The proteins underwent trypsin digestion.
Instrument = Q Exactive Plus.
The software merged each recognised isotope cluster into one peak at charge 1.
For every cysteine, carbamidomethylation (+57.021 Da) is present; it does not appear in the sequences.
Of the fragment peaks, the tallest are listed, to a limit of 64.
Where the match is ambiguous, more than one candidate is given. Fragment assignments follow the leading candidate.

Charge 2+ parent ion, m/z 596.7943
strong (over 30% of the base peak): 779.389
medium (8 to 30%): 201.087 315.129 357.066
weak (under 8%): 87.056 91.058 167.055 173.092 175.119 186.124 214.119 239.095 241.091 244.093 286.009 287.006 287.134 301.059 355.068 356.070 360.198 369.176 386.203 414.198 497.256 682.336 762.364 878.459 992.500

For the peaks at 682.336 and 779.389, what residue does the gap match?
A difference of 97.053 is observed; it matches proline (P), residue mass 97.053.

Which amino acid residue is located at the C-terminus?
R (arginine).

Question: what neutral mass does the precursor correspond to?
In daltons, 1191.574, from (m/z − 1.00728) × 2.

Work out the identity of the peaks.
imm. N at 87.06, a_2 at 173.09, y_1 at 175.12, internal NV-CO at 186.12, b_2 at 201.09, internal NV at 214.12, internal EN at 244.09, a_3 at 287.13, b_3 at 315.13, y_3 at 360.20, a_4 at 386.20, b_4 at 414.20, y_4 at 497.26, y_6 at 682.34, y_7-NH3 at 762.36, y_7 at 779.39, y_8 at 878.46, y_9 at 992.50

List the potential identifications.
AENVPGQHGQR, 0.99

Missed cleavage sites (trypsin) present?
It has none.

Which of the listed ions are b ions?
b2, b3 and b4.

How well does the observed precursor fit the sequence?
Theoretical m/z 596.7945; mass error -0.4 ppm.

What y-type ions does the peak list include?
y1, y3, y4, y6, y7, y8 and y9.